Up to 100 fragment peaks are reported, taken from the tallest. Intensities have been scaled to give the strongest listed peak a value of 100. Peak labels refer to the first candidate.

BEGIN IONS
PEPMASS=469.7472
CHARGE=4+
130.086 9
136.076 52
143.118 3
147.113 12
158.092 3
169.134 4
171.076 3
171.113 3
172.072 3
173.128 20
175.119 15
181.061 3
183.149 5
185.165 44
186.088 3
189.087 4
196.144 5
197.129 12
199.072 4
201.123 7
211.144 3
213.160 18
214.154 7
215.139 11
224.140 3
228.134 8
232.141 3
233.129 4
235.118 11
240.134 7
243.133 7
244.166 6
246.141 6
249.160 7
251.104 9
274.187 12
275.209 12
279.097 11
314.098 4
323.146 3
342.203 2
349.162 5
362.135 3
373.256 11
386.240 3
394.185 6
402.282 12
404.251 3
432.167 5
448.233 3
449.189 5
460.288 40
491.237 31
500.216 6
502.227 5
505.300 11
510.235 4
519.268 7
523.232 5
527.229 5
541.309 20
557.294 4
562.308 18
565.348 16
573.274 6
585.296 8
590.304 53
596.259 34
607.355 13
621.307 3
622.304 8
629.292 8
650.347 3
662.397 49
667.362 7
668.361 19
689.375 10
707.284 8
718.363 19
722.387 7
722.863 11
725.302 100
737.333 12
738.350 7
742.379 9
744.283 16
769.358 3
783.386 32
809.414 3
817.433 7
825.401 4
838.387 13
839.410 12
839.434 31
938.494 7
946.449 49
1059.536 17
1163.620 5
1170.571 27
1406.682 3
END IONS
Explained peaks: 147.113 (y1 +K) | 275.209 (y2 +K) | 404.251 (y3 +E) | 505.300 (y4 +T) | 668.361 (y5 +Y) | 783.386 (y6 +D) | 946.449 (y7 +Y) | 1059.536 (y8 +I) | 197.129 (b2 +VP) | 448.233 (b4 +HN) | 519.268 (b5 +A) | 590.304 (b6 +A) | 689.375 (b7 +V) | 817.433 (b8 +Q) | 130.086 (y1-NH3) | 386.240 (y3-H2O) | 650.347 (y5-H2O) | 1170.571 (y9-NH3) | 585.296 (y9-H2O^2) | 573.274 (b6-NH3) | 169.134 (a2) | 562.308 (a6) | 323.146 (int. HNA) | 349.162 (int. PHN) | 394.185 (int. HNAA) | 491.237 (int. PHNAA) | 136.076 (Y immonium)
Interpretation: VPHNAAVQIYDYTEKK, 0.99
PTMs: none; Mass error: +3.7 ppm; Explained intensity: 35%; Cleavages seen: 13 of 15; Measured neutral mass: 1874.960 Da

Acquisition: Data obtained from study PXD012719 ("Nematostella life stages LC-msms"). Sample from Nematostella vectensis. The protein sample was treated with trypsin for digestion. The mass spectrometer used for acquisition was Q Exactive. Fragment peaks have been charge-reduced to 1+ wherever their charge could be determined.